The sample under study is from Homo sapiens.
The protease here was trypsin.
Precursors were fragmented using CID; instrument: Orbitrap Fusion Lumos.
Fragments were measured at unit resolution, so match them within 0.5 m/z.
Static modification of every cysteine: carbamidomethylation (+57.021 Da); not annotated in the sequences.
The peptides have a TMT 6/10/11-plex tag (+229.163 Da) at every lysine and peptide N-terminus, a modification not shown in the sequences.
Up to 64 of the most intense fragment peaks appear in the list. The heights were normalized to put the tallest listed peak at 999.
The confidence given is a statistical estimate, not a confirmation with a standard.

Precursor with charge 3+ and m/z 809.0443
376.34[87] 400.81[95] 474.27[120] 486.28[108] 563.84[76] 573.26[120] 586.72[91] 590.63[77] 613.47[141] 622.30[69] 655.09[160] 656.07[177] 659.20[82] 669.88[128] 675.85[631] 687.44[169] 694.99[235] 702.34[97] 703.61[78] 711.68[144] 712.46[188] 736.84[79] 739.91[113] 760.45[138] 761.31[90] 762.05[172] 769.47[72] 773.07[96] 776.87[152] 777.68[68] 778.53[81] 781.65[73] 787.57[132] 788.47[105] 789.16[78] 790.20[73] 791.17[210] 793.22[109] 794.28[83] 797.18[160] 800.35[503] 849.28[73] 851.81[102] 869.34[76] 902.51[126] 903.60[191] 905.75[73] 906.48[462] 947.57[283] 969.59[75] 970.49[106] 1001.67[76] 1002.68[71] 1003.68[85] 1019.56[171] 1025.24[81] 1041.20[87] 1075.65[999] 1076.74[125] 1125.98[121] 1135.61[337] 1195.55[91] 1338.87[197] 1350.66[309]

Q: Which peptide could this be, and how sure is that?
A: CPEALFQPSFLGM[Oxidation]ESCGIH, probability 99%

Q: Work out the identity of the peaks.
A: [(1075.65, "b7"), (675.85, "y12^2+"), (800.35, "b5"), (906.48, "y8"), (1135.61, "b18^2+"), (1350.66, "y12"), (947.57, "b6"), (694.99, "b10-18^2+"), (1019.56, "y9"), (687.44, "b4"), (760.45, "b11^2+"), (1076.74, "b7 isotope"), (573.26, "y5"), (739.91, "y13^2+"), (486.28, "y4"), (702.34, "y6"), (789.16, "b12^2+"), (849.28, "y7"), (905.75, "y16^2+")]

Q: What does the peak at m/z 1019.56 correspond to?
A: The ion at m/z 1019.56 is y9, corresponding to the last 9 residues (LGMESCGIH), charge 1+.

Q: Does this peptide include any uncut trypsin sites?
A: No, none.